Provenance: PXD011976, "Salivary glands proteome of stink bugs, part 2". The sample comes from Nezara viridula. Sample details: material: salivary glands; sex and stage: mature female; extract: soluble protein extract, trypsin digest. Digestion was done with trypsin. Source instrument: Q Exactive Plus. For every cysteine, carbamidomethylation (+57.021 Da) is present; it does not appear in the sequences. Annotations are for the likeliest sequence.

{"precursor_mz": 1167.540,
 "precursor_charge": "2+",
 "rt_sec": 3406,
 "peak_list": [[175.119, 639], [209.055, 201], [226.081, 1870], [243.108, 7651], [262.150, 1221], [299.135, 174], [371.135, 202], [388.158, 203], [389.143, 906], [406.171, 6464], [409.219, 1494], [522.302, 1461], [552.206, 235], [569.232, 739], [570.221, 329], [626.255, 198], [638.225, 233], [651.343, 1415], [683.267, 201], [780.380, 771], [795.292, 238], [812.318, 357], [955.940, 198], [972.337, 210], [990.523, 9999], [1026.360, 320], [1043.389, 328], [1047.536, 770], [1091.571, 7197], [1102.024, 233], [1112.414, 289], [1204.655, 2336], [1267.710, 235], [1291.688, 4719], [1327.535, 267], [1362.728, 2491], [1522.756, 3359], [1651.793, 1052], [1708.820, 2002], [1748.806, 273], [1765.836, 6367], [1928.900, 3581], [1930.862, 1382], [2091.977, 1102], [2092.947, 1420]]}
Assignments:
- 175.119: y(1) +R
- 262.150: y(2) +S
- 409.219: y(3) +F
- 522.302: y(4) +L
- 651.343: y(5) +E
- 780.380: y(6) +E
- 990.523: y(8) +PL
- 1091.571: y(9) +T
- 1204.655: y(10) +I
- 1291.688: y(11) +S
- 1362.728: y(12) +A
- 1522.756: y(13) +C
- 1651.793: y(14) +E
- 1708.820: y(15) +G
- 1765.836: y(16) +G
- 1928.900: y(17) +Y
- 2091.977: y(18) +Y
- 243.108: b(2) +NQ
- 406.171: b(3) +Y
- 569.232: b(4) +Y
- 626.255: b(5) +G
- 812.318: b(7) +GE
- 1043.389: b(9) +CA
- 1748.806: y(16)-NH3
- 955.940: y(17)-H2O²⁺
- 226.081: b(2)-NH3
- 388.158: b(3)-H2O
- 389.143: b(3)-NH3
- 552.206: b(4)-NH3
- 795.292: b(7)-NH3
- 1026.360: b(9)-NH3
- 1112.414: b(10)-H2O
- 1327.535: b(12)-NH3
Possible peptides:
* NQYYGGECASITPLEELFSR (99%)
Modifications: only the fixed ones; Chemical formula: C102H152N26O35S; Cleavages seen: 17 of 19; Species: Nezara viridula; Measured neutral mass: 2333.065 Da